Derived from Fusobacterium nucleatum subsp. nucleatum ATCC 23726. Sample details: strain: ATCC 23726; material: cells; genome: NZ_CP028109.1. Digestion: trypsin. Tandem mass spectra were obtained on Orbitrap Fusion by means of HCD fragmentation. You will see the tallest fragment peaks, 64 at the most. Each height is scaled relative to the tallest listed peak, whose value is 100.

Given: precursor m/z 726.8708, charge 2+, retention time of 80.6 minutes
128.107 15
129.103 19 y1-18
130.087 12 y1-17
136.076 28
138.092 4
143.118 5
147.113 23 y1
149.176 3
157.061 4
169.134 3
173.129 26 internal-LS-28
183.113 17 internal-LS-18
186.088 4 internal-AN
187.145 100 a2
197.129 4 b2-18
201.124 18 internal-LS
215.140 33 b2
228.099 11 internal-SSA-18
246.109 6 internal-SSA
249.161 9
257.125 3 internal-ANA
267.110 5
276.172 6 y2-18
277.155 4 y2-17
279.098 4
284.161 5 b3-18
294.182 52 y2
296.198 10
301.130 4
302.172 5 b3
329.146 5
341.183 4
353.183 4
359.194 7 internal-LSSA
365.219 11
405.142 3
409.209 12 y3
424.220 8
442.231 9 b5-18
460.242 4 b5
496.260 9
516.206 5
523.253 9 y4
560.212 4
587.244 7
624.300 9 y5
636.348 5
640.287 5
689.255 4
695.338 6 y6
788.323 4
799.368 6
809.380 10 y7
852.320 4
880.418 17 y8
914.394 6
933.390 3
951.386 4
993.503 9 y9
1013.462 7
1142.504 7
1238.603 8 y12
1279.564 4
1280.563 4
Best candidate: TLSSAIANATNN(+0.98)FK
Certainty: confident, 99%
Alternative assignments: nothing close
Molecular formula: C62H101N17O23; Calculated monoisotopic mass: 1451.7256 Da; Explained intensity: 67%; Backbone bonds with an ion: 11 of 13; Protein: Large ribosomal subunit protein uL22 (rplV, Q8RIG0); Position in protein: 50-63; Precursor neutral mass: 1451.727 Da; Order taken from the database: T1-L2, S4-A5